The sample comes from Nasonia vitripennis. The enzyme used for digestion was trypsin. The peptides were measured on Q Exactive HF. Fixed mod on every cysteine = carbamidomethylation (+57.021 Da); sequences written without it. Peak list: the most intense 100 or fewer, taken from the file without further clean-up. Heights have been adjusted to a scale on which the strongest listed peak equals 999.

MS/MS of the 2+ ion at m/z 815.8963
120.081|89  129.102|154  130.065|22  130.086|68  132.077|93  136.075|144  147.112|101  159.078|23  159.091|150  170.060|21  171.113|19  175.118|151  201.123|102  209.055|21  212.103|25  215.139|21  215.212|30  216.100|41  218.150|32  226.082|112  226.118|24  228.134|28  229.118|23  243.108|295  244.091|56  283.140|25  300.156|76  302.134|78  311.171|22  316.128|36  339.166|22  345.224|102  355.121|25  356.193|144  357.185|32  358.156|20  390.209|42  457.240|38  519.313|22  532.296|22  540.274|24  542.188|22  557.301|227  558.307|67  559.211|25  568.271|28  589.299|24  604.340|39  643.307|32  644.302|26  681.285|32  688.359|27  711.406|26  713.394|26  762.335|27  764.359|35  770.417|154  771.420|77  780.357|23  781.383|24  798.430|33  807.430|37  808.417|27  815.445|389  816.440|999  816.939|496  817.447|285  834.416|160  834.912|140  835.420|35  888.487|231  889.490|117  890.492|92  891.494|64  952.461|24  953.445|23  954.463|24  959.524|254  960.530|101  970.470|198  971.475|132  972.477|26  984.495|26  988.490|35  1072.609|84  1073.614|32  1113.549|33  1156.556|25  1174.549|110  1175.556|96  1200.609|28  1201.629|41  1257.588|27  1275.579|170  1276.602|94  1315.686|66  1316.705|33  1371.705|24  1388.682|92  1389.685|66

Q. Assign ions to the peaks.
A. 159.078 -> internal TG, 159.091 -> immonium W, 171.113 -> internal VA, 175.118 -> y1, 215.139 -> internal LT, 226.082 -> b2-NH3, 243.108 -> b2, 311.171 -> internal GGVP, 339.166 -> b3-NH3, 345.224 -> y3, 356.193 -> b3, 457.240 -> b4, 540.274 -> y5-NH3, 557.301 -> y5, 558.307 -> y5 isotope, 643.307 -> b6, 713.394 -> y7, 770.417 -> y8, 771.420 -> y8 isotope, 970.470 -> y9-H2O, 971.475 -> y9-H2O isotope, 972.477 -> y9-H2O 2nd isotope, 988.490 -> y9, 1156.556 -> y11-H2O, 1174.549 -> y11, 1175.556 -> y11 isotope, 1257.588 -> y12-H2O, 1275.579 -> y12, 1388.682 -> y13, 1389.685 -> y13 isotope

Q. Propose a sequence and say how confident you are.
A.
1) NQLTGEW(+31.99)GGVPDVAR (90%)

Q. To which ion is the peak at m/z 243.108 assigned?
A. mz=243.108; ion=b2; description=the first 2 residues (NQ), charge 1+

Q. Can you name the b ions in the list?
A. b2, b3, b4 and b6.

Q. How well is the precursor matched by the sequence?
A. theoretical_mz=815.8946; error=+2.1 ppm.